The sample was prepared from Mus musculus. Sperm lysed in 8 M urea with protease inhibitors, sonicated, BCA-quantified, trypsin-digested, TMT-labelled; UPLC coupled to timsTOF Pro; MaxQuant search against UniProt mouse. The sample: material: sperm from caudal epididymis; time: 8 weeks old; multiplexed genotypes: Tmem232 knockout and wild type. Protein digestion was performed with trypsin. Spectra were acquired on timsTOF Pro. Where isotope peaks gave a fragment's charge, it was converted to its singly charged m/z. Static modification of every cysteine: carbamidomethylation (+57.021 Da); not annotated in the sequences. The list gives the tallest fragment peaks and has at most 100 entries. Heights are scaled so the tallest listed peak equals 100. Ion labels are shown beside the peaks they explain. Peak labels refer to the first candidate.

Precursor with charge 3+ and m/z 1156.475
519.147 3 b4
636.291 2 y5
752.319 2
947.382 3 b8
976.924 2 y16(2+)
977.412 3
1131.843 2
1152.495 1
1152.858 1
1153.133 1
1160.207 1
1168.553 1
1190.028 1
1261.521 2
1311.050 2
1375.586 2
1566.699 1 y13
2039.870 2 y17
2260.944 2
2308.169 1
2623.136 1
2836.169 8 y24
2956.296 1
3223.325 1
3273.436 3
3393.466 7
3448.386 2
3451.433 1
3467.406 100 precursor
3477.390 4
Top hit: NECDISEVCTGYSPECPKDEFQAN[Deamidated]GFPCR (prob. 0.75); alternatively NECDISEVCTGYSPECPKDEFQ[Deamidated]ANGFPCR (prob. 0.05)
The fragments leave the site open.
Neutral mass: 3466.403 Da